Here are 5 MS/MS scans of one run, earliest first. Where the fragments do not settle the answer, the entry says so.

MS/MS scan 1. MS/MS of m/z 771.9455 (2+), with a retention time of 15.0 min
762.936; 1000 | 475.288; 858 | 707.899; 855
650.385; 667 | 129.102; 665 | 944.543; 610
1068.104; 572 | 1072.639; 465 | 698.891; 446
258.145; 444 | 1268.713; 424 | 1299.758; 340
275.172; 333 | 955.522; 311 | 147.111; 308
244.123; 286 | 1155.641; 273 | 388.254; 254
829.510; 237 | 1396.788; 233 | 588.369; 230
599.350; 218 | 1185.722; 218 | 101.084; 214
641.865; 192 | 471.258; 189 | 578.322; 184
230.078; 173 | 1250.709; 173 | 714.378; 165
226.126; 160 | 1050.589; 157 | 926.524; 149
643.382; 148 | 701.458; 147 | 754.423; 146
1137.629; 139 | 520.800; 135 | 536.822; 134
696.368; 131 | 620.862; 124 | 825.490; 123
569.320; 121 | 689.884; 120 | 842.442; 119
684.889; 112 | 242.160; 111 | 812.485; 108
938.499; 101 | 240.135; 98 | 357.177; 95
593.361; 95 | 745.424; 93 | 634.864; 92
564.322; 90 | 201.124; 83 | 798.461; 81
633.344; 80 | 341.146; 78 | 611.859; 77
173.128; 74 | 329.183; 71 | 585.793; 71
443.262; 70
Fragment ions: y1 +K (147.111); y2 +Q (275.172); y3 +L (388.254); y4 +S (475.288); y5 +I (588.369); y6 +L (701.458); y7 +Q (829.510); y8 +D (944.543); y9 +K (1072.639); y9^2+ (536.822); y10 +L (1185.722); y10^2+ (593.361); y11 +N (1299.758); y11^2+ (650.385); y12^2+ +N[Deamidated] (707.899); b4 (471.258); b5 +K (599.350); b6 +D (714.378); b7 +Q (842.442); b8 +L (955.522); b10 +IS (1155.641); b10^2+ (578.322); b11 +L (1268.713); b11^2+ (634.864); b12 +Q (1396.788); b12^2+ (698.891); y1-H2O (129.102); y2-NH3 (258.145); y7-NH3 (812.485); y8-H2O (926.524); y11-NH3^2+ (641.865); b3-NH3 (341.146); b6-H2O (696.368); b8-NH3 (938.499); b9-H2O (1050.589); b10-H2O (1137.629); b10-H2O^2+ (569.320); b11-H2O (1250.709); b12-H2O^2+ (689.884); a4 (443.262); p-H2O^2+ (762.936); int. IS-CO (173.128); int. IS (201.124); int. N[Deamidated]N (230.078); int. SLQ (329.183); int. DQL (357.177)
Best hit: KN[Deamidated]NLKDQLISLQK
Confidence: very high, 98%
Calculated monoisotopic mass: 1541.8777 Da
Matched intensity: 82%

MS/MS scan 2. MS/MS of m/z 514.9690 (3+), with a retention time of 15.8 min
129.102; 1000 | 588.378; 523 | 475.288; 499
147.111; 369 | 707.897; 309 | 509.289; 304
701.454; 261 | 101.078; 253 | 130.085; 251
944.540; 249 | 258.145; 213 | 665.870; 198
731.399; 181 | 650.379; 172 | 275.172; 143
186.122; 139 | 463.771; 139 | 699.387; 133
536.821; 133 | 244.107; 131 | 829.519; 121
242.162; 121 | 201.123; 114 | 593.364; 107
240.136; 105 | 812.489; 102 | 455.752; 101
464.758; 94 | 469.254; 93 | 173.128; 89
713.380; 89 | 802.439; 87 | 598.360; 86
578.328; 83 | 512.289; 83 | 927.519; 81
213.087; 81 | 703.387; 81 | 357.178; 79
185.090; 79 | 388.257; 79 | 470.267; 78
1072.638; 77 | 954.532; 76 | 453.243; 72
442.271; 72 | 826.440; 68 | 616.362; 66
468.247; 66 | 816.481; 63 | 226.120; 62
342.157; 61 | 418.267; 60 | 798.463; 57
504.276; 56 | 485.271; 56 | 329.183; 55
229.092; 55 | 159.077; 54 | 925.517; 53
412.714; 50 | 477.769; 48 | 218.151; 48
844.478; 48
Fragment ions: y1 +K (147.111); y2 +Q (275.172); y3 +L (388.257); y4 +S (475.288); y5 +I (588.378); y6 +L (701.454); y7 +Q (829.519); y8 +D (944.540); y9 +K (1072.638); y9^2+ (536.821); y10^2+ +L (593.364); y11^2+ +N (650.379); b4 (470.267); b5 +K (598.360); b6 +D (713.380); b8 +QL (954.532); b8^2+ (477.769); y1-H2O (129.102); y1-NH3 (130.085); y2-NH3 (258.145); y7-NH3 (812.489); y8-NH3 (927.519); y8-H2O^2+ (463.771); b2-NH3 (226.120); b4-NH3 (453.243); b7-NH3^2+ (412.714); b8-NH3^2+ (469.254); int. IS-CO (173.128); int. IS (201.123); int. NN (229.092); int. SLQ (329.183); int. DQL (357.178); int. LKDQ (485.271)
Best hit: KNNLKDQLISLQK at M+1
Confidence: very high, 98%
Calculated monoisotopic mass: 1540.8937 Da
Matched intensity: 63%

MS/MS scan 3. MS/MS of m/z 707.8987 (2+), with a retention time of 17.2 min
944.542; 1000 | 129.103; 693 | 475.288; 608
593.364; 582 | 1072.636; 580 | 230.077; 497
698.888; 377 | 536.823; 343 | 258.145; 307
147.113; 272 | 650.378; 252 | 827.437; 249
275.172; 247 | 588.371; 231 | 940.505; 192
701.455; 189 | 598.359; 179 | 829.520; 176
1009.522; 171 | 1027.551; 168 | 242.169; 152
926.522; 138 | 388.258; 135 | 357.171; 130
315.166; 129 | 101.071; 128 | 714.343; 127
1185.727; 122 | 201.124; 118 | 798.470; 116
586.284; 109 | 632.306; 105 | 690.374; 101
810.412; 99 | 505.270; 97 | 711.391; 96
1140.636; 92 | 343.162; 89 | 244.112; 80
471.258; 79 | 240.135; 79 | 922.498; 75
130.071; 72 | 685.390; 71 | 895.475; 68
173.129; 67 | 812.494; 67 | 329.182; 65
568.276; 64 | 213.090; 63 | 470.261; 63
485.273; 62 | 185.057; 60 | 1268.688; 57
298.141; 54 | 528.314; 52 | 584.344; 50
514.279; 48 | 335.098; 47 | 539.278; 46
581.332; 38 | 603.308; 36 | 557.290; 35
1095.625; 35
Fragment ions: y1 +K (147.113); y2 +Q (275.172); y3 +L (388.258); y4 +S (475.288); y5 +I (588.371); y6 +L (701.455); y7 +Q (829.520); y8 +D (944.542); y9 +K (1072.636); y9^2+ (536.823); y10 +L (1185.727); y10^2+ (593.364); y11^2+ +N (650.378); b2 +N[Deamidated]N (230.077); b3 +L (343.162); b4 +K (471.258); b5 +D (586.284); b6 +Q (714.343); b7 +L (827.437); b8 +I (940.505); b9 +S (1027.551); b9^2+ (514.279); b10 +L (1140.636); b11 +Q (1268.688); y1-H2O (129.103); y2-NH3 (258.145); y7-NH3 (812.494); y8-H2O (926.522); y9-NH3^2+ (528.314); b5-H2O (568.276); b7-NH3 (810.412); b8-H2O (922.498); b9-H2O (1009.522); b9-H2O^2+ (505.270); a3 (315.166); p-H2O^2+ (698.888); int. IS-CO (173.129); int. IS (201.124); int. SLQ (329.182); int. DQLI (470.261); int. LKDQ (485.273); imm(Q) (101.071)
Best hit: N[Deamidated]NLKDQLISLQK
Confidence: moderate, 80%
Alternatives: NN[Deamidated]LKDQLISLQK (very low, 15%)

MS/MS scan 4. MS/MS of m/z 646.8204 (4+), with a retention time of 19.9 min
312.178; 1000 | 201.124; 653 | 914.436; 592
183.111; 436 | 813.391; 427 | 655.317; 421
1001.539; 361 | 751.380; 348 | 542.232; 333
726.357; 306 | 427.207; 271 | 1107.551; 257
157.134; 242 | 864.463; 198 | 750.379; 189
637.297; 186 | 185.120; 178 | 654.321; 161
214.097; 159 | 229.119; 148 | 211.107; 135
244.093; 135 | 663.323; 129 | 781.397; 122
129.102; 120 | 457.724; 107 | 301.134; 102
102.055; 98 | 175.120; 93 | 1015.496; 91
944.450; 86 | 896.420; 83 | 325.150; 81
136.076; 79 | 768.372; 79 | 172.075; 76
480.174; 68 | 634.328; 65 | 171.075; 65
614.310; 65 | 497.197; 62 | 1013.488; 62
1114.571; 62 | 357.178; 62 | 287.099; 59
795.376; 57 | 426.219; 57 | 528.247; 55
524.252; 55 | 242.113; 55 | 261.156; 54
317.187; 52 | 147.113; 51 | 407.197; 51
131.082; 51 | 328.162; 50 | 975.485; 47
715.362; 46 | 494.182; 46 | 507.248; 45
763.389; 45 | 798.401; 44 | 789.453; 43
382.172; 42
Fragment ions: y1 +R (175.120); y2 +H (312.178); y3 +N[Deamidated] (427.207); y4 +D (542.232); y5 +L (655.317); y5^2+ (328.162); y6 +A (726.357); y7 +S (813.391); y7^2+ (407.197); y8 +T (914.436); y8^2+ (457.724); b2 +EV (229.119); y7-H2O (795.376); y8-H2O (896.420); b2-H2O (211.107); b3-H2O (325.150); b4-H2O (382.172); b5-H2O (497.197); a1 (102.055); a2 (201.124); int. DQ (244.093); int. NGD (287.099); int. DQI (357.178)
Best hit: EVNGDQIDADKLATTVTSALDN[Deamidated]HR
Confidence: high, 90%
Calculated monoisotopic mass: 2583.2413 Da
Matched intensity: 53%

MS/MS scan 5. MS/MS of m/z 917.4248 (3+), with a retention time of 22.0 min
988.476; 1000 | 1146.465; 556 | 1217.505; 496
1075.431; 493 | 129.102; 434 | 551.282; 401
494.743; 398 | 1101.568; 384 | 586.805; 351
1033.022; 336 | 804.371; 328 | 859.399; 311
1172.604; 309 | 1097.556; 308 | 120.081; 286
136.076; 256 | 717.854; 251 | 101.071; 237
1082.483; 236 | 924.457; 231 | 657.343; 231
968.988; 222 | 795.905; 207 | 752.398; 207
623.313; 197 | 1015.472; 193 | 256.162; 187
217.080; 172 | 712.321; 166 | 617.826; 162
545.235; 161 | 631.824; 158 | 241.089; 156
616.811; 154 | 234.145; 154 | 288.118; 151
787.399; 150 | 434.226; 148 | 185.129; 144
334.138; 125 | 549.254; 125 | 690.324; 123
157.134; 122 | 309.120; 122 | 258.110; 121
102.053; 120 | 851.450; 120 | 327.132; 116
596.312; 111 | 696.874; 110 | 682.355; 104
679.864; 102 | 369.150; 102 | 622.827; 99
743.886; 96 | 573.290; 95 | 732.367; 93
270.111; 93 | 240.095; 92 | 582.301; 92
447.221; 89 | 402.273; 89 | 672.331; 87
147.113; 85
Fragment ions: y1 +K (147.113); y2 +S (234.145); y4 +AE (434.226); y5 +D (549.254); y6 +Y (712.321); y9 +SEM[Oxidation] (1075.431); y10 +A (1146.465); y11 +A (1217.505); b10 (988.476); b10^2+ (494.743); b11 +L (1101.568); b11^2+ (551.282); b12 +A (1172.604); b12^2+ (586.805); b14^2+ +FD (717.854); y1-H2O (129.102); a2 (101.071); int. IA-CO (157.134); int. IA (185.129); int. PGD (270.111); int. ASE (288.118); imm(F) (120.081); imm(Y) (136.076)
Best hit: AGYKPGDDIALAFDVAASEM[Oxidation]YDAESK
Confidence: moderate, 65%
Alternatives: AGYKPGDDIALAFDVAASEM[Oxidation]YDADTK (very low, 25%)

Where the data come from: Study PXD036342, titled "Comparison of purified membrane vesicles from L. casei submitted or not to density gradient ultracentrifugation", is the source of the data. Taxonomy: Lacticaseibacillus casei BL23. Culture supernatant filtered, ultrafiltered (100 kDa), ultracentrifuged; optionally iodixanol gradient purified. SDS-PAGE, in-gel trypsin digestion (intense bands separate), nanoLC-MS/MS on C18 with Orbitrap Exploris 480; 35-min gradient for bands, 120-min for rest; MS1 label-free quantification. Experimental condition: strain: BL23; genome: NC_010999; material: membrane vesicles from culture supernatant; medium: MRS; time: 24 h growth; extract: vesicles by ultracentrifugation only; fraction: intense gel band 1. The protein sample was treated with trypsin for digestion. Spectra from Orbitrap Exploris 480.